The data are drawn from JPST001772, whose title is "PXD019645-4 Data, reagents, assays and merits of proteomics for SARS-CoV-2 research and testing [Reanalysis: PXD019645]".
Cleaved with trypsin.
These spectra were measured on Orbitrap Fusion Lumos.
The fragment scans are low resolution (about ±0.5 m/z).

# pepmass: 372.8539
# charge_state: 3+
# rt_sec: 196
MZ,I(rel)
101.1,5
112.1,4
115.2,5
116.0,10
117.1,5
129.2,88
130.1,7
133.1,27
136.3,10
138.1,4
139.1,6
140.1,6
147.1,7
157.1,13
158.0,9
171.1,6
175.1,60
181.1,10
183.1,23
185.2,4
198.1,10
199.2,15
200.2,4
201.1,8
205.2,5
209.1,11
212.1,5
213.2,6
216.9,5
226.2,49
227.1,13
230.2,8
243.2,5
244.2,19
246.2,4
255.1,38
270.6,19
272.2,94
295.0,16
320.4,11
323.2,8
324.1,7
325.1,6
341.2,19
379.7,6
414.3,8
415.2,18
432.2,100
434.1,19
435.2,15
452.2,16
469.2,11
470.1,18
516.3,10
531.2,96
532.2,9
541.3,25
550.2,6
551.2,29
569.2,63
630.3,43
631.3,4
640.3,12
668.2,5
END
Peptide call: QDDKVVC[Carbamidomethyl]PR
Chance of being right: 99%
Modifications: carbamidomethylation on C7
Formula: C45H77N15O16S
Calculated mass: 1115.5393 Da
Backbone bonds with an ion: 6 of 8
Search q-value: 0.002
Neutral mass: 1115.540 Da
Order not shown by the fragments: Q1-D3
Peaks accounted for:
mz,ion
432.2,y3+
531.2,y4+
272.2,y2+
175.1,y1+
630.3,y5+
255.1,y2-NH3+
341.2,b3-H2O+
244.2,b2+ or b4++
415.2,y3-NH3+
532.2,y4+ M+1
379.7,y6++
101.1,a1+
631.3,y5+ M+1